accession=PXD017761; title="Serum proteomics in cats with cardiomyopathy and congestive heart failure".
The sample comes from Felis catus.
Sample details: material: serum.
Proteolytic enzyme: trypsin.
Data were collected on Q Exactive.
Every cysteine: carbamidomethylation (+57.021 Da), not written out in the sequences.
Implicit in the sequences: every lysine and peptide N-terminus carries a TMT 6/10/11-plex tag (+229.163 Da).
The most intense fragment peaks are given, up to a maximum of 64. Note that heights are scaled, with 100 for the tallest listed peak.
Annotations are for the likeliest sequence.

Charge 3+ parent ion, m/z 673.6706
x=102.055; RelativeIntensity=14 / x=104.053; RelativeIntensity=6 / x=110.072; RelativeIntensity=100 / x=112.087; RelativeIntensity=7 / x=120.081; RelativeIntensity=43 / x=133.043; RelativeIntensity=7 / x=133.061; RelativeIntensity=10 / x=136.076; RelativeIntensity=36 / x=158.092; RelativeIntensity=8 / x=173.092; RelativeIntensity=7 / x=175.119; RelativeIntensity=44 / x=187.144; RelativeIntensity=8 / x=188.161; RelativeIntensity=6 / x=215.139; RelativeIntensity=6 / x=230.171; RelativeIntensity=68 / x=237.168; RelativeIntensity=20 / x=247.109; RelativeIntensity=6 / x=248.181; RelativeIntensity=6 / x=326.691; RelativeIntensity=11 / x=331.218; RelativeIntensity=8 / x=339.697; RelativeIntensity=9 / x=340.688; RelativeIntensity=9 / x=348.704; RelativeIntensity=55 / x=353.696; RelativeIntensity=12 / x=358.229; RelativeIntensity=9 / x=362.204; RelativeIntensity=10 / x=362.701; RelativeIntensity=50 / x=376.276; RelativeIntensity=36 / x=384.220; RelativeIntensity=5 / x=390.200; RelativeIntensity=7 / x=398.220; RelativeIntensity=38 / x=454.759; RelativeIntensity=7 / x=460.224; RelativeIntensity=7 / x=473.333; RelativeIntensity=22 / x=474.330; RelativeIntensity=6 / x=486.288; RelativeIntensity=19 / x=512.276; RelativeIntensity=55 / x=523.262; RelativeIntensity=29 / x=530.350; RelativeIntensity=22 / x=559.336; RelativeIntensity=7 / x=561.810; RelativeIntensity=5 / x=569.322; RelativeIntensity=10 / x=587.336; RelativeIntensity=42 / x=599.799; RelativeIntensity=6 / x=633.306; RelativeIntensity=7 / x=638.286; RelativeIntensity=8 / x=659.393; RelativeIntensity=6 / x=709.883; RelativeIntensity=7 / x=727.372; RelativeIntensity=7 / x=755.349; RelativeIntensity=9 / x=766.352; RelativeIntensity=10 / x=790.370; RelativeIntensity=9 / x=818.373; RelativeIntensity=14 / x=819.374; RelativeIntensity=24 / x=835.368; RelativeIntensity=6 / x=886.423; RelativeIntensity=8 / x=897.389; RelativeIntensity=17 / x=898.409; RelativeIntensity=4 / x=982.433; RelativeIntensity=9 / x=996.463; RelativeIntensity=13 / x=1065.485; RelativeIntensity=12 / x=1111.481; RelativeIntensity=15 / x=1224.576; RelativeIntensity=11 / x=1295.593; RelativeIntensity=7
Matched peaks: [(110.072, "immonium H"), (230.171, "intact tag"), (512.276, "b(7)++"), (362.701, "b(4)++"), (175.119, "y(1)"), (120.081, "immonium F"), (587.336, "b(3)"), (398.220, "b(5)++"), (523.262, "y(4)"), (486.288, "b(2)"), (897.389, "y(7)"), (1111.481, "y(9)"), (996.463, "y(8)"), (353.696, "b(4)-H2O++"), (1224.576, "y(10)"), (766.352, "y(6)"), (569.322, "b(3)-H2O"), (358.229, "b(1)"), (638.286, "y(5)"), (158.092, "y(1)-NH3"), (559.336, "a(3)"), (112.087, "immonium R-NH3"), (454.759, "b(6)++"), (104.053, "immonium M"), (561.810, "b(8)++")]
Matches:
  QQTHALDVMQDSFNR: very high
PTMs: only the fixed ones | Formula: C82[13C]4H136N25[15N]O28S | Calculated mass: 2017.9843 Da | Mass error: +2.8 ppm | Backbone bonds with an ion: 12 of 14 | Precursor neutral mass: 2017.990 Da | Order taken from the database: S12-N14